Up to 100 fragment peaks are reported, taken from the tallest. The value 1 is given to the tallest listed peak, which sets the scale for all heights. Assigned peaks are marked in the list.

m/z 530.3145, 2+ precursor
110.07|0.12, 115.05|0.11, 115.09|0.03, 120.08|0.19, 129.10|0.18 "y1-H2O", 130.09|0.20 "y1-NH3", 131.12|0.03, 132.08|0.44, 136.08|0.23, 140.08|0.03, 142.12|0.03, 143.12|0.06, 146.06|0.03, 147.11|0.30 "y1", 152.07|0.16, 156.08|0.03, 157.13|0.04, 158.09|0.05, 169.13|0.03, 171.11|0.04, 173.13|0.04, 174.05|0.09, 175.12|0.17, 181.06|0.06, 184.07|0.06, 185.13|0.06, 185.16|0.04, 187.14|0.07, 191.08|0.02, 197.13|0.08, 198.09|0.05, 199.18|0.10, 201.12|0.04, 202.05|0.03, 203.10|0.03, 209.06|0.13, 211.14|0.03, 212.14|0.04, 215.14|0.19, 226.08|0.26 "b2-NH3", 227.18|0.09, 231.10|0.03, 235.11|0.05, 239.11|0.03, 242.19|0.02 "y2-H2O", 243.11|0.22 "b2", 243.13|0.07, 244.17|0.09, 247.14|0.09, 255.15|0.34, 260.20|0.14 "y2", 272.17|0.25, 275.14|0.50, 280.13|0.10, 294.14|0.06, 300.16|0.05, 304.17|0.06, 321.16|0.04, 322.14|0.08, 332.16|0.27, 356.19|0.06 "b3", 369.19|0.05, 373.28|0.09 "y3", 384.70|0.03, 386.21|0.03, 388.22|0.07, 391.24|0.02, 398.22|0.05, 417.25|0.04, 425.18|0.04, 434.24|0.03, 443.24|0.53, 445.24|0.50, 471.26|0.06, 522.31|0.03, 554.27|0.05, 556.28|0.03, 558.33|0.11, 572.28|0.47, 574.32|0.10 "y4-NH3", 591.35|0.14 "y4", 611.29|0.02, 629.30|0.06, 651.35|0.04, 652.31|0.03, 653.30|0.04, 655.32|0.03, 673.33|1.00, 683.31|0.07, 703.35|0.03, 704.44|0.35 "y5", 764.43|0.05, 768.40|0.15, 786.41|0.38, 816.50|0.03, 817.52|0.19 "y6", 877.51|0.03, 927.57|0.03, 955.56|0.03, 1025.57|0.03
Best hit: NQLLW(+31.99)LIK
How sure: 90%
Runners-up: none found
Formula: C50H82N12O13; Mass error: +1.9 ppm; Backbone bonds with an ion: 6 of 7; Neutral mass: 1058.614 Da; Stretches of unproven order: N1-Q2

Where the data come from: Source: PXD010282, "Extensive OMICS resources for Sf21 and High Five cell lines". The study's record names Spodoptera frugiperda and Trichoplusia ni. Sample conditions: strain: Sf21; material: cells; extract: tryptic peptides, high pH reversed-phase prefractionated; method: MaxQuant Andromeda peak list, HCD FTMS. The protein sample was treated with trypsin for digestion. Fragment peaks have been charge-reduced to 1+ wherever their charge could be determined.